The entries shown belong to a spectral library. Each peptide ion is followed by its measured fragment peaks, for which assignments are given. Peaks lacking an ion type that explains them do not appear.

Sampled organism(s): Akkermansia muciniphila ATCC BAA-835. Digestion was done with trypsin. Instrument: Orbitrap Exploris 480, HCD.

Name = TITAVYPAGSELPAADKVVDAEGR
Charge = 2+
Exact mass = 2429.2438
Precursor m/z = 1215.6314
#Mass	RA	annotation
891.46	100	y18 2+
1781.91	86	y18
1227.63	81	y12
973.49	79	y19 2+ isotope
972.99	57	y19 2+
486.29	57	b5
369.21	55	b4-H2O
387.22	54	b4
468.28	49	b5-H2O
432.22	41	y4
631.35	32	b6-H2O
873.48	30	y8
1207.11	20	precursor-NH3 2+
1340.73	19	y13
555.28	19	internal PAGSEL
1944.98	18	y19
458.30	18	a5
316.19	16	b3
272.16	16	internal TAV
649.35	15	b6
646.32	14	y6
1613.82	13	y16
215.14	13	b2
547.25	12	y5
232.14	11	y2
187.14	11	a2
442.20	11	internal PAGSE
298.18	10	b3-H2O
//
Conf.: 0.99

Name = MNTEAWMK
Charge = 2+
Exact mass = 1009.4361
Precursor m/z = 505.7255
#Mass	RA	annotation
104.05	100	immonium M
765.36	54	y6
879.40	50	y7
535.27	32	y4
862.38	28	y7-NH3
278.15	24	y2
664.31	23	y5
464.23	21	y3
246.09	20	b2
147.11	20	y1
129.10	16	y1-H2O
861.39	15	y7-H2O
229.06	15	b2-NH3
488.21	12	internal TEAW
302.14	10	internal TEA
416.18	10	internal NTEA
159.09	10	immonium W
431.20	10	y7-H2O 2+
130.09	8	y1-NH3
258.12	7	internal AW
216.10	6	internal NT
//
Conf.: 0.99

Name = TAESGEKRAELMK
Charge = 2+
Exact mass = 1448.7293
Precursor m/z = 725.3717
#Mass	RA	annotation
716.37	100	precursor-H2O 2+
129.10	86	y1-H2O
574.81	56	y10 2+
639.33	47	y11 2+
652.32	45	b12 2+
173.09	44	b2
1059.50	28	b10
145.10	27	a2
1148.61	27	y10
147.11	26	y1
278.15	25	y2
1277.65	22	y11
674.85	22	y12 2+
1303.63	21	b12
1061.57	21	y9
1172.59	21	b11
875.51	19	y7
586.80	17	b11 2+
302.13	17	b3
643.31	16	b12-H2O 2+
//
Conf.: 0.99